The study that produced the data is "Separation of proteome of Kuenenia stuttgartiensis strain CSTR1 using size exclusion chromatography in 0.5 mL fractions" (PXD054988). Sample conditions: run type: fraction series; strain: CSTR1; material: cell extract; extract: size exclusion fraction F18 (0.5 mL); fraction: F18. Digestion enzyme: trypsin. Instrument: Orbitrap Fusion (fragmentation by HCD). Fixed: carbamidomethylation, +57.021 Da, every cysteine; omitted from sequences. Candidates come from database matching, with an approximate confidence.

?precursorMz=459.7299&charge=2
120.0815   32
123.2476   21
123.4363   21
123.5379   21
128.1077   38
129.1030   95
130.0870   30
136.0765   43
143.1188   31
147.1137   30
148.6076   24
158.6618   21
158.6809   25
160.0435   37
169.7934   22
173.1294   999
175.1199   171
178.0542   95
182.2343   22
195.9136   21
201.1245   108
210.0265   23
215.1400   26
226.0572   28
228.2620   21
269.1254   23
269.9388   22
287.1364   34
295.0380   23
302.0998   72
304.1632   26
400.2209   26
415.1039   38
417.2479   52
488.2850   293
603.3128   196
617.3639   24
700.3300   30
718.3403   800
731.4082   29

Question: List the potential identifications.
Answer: SIDDALER
ID confidence: secure, 99%

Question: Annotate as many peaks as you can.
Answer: y1 (175.1199), y2 (304.1632), y3 (417.2479), y4 (488.2850), y5 (603.3128), y6 (718.3403), b2 (201.1245), y2-17 (287.1364), y3-17 (400.2209), y6-18 (700.3300), a2 (173.1294), internal DDA (302.0998)

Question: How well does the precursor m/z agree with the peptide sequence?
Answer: A theoretical m/z of 459.7300 puts the error at -0.2 ppm.

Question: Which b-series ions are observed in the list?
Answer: b2.

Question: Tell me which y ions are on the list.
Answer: y1, y2, y3, y4, y5 and y6.